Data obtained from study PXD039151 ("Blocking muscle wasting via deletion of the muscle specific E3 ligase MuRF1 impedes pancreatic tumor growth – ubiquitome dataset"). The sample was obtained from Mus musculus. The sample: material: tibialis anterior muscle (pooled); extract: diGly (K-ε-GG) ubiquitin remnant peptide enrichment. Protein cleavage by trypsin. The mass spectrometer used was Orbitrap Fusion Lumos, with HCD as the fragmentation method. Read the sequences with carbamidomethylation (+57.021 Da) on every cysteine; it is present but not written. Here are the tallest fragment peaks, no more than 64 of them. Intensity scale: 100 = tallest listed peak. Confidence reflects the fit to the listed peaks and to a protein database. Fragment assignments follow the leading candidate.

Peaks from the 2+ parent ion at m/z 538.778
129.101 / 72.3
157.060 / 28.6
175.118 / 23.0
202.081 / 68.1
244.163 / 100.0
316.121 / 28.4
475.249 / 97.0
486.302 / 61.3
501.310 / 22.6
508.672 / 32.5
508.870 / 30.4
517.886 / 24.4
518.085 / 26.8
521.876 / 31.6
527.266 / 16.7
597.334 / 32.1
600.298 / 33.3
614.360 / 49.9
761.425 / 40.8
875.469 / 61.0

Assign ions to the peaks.
- 129.10: y1-18
- 202.08: b2
- 244.16: y2
- 316.12: b3
- 486.30: y3
- 597.33: y4-17
- 614.36: y4
- 761.43: y5
- 875.47: y6

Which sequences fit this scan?
1. SNNFQK[GG]PK (0.99)

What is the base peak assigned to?
Ion y2 is the peak at m/z 244.163: the last 2 residues (PK), charge 1+.

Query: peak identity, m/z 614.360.
m/z 614.360 is identified as y4, representing the last 4 residues (QKPK), charge 1+.